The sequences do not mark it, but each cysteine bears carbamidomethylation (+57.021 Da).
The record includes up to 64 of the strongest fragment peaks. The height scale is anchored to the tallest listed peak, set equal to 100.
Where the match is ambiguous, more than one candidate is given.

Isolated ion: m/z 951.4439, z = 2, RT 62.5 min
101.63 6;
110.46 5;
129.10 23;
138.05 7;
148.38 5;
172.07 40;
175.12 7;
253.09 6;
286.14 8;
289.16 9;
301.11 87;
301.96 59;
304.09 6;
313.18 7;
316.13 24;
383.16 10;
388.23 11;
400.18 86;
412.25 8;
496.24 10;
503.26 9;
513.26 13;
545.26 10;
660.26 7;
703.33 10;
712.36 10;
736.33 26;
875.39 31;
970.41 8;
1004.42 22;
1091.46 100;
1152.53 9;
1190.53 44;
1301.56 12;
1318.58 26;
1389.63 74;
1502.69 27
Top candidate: NGEVIAQVSEGDAEDVNR (almost certain, 99%)
Mods: none; Chemical formula: C76H124N24O33; Error: -1.6 ppm; Matched intensity: 77%; Cleavages seen: 14 of 17; Observed mass: 1900.873 Da
Interpreted peaks:
b2	172.07
y1	175.12
int. GEV	286.14
y2	289.16
b3	301.11
int. IAQ	313.18
b4-NH3	383.16
y3	388.23
b4	400.18
int. VIAQ	412.25
b5-NH3	496.24
y4	503.26
b5	513.26
y6	703.33
b7	712.36
y8	875.39
y9	1004.42
y10	1091.46
y11	1190.53
y12-NH3	1301.56
y12	1318.58
y13	1389.63
y14	1502.69

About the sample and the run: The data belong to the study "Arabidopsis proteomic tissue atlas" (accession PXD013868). Organism of origin: Arabidopsis thaliana. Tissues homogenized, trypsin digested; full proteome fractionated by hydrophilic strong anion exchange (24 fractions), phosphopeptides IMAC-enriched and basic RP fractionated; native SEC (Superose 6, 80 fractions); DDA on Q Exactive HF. Proteolytic enzyme: trypsin. MS instrument: Q Exactive HF | fragmentation: HCD.